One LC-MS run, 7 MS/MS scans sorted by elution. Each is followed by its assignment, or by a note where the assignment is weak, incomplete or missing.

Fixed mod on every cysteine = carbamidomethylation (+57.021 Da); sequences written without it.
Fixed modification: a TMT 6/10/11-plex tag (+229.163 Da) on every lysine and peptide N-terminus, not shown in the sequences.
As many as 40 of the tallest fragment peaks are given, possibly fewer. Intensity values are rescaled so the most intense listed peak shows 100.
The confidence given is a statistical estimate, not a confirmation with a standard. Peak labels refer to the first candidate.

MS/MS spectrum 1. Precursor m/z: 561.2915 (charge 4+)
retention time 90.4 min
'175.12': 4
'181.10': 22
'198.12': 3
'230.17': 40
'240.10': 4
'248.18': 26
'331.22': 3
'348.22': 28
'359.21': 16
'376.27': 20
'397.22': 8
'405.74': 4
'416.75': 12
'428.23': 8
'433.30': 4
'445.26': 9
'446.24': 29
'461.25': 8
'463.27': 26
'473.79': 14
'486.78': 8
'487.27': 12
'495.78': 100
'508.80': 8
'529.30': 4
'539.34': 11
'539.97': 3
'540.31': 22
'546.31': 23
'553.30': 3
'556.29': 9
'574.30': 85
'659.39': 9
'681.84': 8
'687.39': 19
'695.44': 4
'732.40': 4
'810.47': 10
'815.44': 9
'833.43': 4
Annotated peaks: cleaved tag 230.17, a1 331.22, y3^2 348.22, b1 359.21, y1 376.27, y4-17^2 397.22, y4^2 405.74, b2-18 428.23, b2 446.24, y2 539.34, a3 546.31, b3-18 556.29, b3 574.30, a4 659.39, b4 687.39, y3 695.44, y4 810.47, b5 815.44
Proposed sequence: ESQLQQEDPM(ox)DRYK isolated at M+1
Reliability: likely
Also possible: ESQLQQEDP(ox)MDRYK isolated at M+1 (long shot)
Observed mass: 2241.137 Da (M+1 peak)

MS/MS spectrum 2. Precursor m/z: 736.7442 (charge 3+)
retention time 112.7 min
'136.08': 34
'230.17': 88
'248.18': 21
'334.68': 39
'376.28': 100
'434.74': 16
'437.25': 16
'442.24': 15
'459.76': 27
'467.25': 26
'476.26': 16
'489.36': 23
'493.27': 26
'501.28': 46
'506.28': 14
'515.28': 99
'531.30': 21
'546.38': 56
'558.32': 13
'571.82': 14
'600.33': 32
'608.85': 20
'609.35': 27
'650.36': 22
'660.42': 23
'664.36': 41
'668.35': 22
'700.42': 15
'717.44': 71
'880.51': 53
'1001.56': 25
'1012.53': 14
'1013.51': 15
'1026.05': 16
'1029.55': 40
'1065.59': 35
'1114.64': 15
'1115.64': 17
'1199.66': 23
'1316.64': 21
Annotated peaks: imm Y 136.08, cleaved tag 230.17, y1 376.28, b6-18^2 442.24, y2 489.36, b7-18^2 506.28, b7^2 515.28, y3 546.38, b8^2 571.82, b9^2 600.33, y4 660.42, b10^2 664.36, y5-17 700.42, y5 717.44, y6 880.51, a7 1001.56, b7-17 1012.53, b7 1029.55, y8 1065.59, b9 1199.66
Proposed sequence: RTPESTQIGQYGNGLK isolated at M+1
Reliability: near certain
Also possible: none close
Intensity explained: 65%; Observed mass: 2207.211 Da (M+1 peak); Order taken from the database: R1-Q7

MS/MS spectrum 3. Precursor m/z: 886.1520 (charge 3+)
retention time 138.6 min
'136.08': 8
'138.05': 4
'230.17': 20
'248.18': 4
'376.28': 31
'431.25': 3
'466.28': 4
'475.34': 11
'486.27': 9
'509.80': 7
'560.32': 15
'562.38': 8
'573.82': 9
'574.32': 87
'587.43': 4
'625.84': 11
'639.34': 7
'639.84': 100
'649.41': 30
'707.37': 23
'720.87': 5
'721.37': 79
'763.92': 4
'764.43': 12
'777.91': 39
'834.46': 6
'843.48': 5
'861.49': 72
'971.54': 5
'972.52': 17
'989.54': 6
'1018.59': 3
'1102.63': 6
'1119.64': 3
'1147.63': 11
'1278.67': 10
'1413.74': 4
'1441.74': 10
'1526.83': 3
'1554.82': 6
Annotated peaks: imm Y 136.08, cleaved tag 230.17, y1 376.28, y6^2 431.25, b5^2 466.28, y2 475.34, y7-18^2 486.27, b6^2 509.80, y3 562.38, b7^2 574.32, b1 587.43, b8^2 639.84, y4 649.41, b9^2 721.37, y5 764.43, b10^2 777.91, b11^2 834.46, y6-18 843.48, y6 861.49, y7-18 971.54, y7-17 972.52, y7 989.54, b6 1018.59, y8 1102.63, a7 1119.64, b7 1147.63, b8 1278.67, a9 1413.74, b9 1441.74, a10 1526.83, b10 1554.82
Proposed sequence: KGGETSEMYLIQPDSSVK
Reliability: near certain
Also possible: none close
Intensity explained: 88%; Observed mass: 2655.434 Da; Order taken from the database: G2-T5

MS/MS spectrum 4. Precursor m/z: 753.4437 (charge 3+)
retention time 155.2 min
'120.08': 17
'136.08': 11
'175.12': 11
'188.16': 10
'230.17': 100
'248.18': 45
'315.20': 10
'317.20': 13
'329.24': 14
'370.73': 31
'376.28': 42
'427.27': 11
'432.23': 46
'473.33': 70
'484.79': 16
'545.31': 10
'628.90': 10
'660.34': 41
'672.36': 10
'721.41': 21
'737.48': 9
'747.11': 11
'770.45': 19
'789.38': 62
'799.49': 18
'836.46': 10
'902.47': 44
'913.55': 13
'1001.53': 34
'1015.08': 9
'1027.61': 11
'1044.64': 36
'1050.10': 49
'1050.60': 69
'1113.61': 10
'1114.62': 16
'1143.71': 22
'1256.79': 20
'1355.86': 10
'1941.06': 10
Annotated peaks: cleaved tag 230.17, b1 317.20, y1 376.28, b2 432.23, y2 473.33, b3 545.31, y10^2 628.90, b4 660.34, p-18^3 747.11, b5 789.38, y13^2 799.49, b14^2 836.46, b6 902.47, y15^2 913.55, b7 1001.53, y8-17 1027.61, y8 1044.64, b8 1114.62, y9 1143.71, y10 1256.79, y11 1355.86
Proposed sequence: SDIDEIVLVGGSTRIPK isolated at M+1
Reliability: near certain
Also possible: none close
Intensity explained: 62%; Observed mass: 2257.309 Da (M+1 peak); Order taken from the database: G10-R14

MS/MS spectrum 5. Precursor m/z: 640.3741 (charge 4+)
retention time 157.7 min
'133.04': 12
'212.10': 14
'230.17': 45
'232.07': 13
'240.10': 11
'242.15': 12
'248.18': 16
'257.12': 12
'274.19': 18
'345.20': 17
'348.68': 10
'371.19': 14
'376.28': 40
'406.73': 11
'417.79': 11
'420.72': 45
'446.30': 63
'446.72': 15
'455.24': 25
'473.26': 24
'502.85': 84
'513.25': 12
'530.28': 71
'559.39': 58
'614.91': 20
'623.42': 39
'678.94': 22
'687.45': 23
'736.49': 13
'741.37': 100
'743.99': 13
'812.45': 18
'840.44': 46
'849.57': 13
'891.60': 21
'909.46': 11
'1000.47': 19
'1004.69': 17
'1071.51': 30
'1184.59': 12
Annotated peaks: imm C(cam) 133.04, internal PN 212.10, cleaved tag 230.17, internal CA 232.07, internal LQ 242.15, internal QQ 257.12, b1 345.20, y1 376.28, y3^2 417.79, y4^2 446.30, b2 473.26, y5^2 502.85, b3-17 513.25, b3 530.28, y6^2 559.39, y7-17^2 614.91, y7^2 623.42, y8-17^2 678.94, y8^2 687.45, b5 741.37, y9^2 743.99, a6 812.45, b6 840.44, y4 891.60, b7 1000.47, y5 1004.69, b8 1071.51, b9 1184.59
Proposed sequence: DQGPNVCALQQILGTKK isolated at M+1
Reliability: near certain
Also possible: none close
Intensity explained: 81%; Observed mass: 2557.467 Da (M+1 peak); Order taken from the database: P4-N5, T15-K16

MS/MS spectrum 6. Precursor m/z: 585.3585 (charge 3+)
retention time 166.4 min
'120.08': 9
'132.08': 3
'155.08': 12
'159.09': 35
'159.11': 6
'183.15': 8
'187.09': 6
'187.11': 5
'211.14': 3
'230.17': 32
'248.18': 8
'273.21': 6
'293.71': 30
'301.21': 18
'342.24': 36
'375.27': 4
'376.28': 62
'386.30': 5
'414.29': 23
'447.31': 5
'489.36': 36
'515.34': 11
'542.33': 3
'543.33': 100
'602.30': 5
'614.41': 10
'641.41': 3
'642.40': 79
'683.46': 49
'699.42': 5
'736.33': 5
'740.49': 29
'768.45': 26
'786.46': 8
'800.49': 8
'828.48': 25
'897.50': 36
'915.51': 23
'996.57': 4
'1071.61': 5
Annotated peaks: internal GP 155.08, imm W 159.09, internal SV-28 159.11, internal PL-28 183.15, internal SV 187.11, internal PL 211.14, cleaved tag 230.17, a1 273.21, y3^2 293.71, b1 301.21, y4^2 342.24, y1 376.28, a2 386.30, b2 414.29, y2 489.36, a3 515.34, b3 543.33, a4 614.41, b4 642.40, y4 683.46, y5 740.49, a5 800.49, b5 828.48, b6-18 897.50, b6 915.51, b7-18 996.57, b8 1071.61
Proposed sequence: ALEVWSVGPPLK
Reliability: near certain
Also possible: none close
Intensity explained: 89%; Observed mass: 1753.054 Da; Order taken from the database: none

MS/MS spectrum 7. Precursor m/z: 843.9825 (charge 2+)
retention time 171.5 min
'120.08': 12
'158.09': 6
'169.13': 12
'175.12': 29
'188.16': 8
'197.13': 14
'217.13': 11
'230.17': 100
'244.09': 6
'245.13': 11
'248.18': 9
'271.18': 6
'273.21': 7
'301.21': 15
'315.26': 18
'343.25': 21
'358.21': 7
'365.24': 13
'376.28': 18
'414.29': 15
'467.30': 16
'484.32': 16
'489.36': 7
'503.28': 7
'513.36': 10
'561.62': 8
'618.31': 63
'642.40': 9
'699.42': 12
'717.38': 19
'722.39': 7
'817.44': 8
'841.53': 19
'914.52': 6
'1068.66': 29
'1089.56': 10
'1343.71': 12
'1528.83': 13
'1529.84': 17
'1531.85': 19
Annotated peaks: imm F 120.08, y1-17 158.09, internal PV-28 169.13, y1 175.12, internal PV 197.13, internal PF-28 217.13, cleaved tag 230.17, internal PF 245.13, y2-17 271.18, a1 315.26, b1 343.25, internal PFL 358.21, y4-17 467.30, y4 484.32, b2 503.28, b3 618.31, b4 717.38, y7 841.53, y9 1068.66, b7 1089.56, y11 1343.71
Proposed sequence: LCDVQPFLPVLR isolated at M+1
Reliability: near certain
Also possible: none close
Intensity explained: 68%; Observed mass: 1685.950 Da (M+1 peak); Order taken from the database: P6-F7, P9-L11

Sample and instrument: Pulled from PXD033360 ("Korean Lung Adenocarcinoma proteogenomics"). Sample from Homo sapiens. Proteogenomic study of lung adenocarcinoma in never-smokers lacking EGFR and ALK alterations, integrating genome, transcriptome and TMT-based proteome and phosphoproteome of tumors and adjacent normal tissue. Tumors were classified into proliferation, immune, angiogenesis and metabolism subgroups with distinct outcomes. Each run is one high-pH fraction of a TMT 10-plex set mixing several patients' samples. Sample conditions: material: lung tissue; clinical group: never-smoker lung adenocarcinoma without EGFR or ALK alteration; extract: tryptic peptides, high-pH reversed-phase fraction, global proteome; fraction: 20. The protein sample was treated with trypsin for digestion. Mass spectrometer Q Exactive, fragmentation HCD.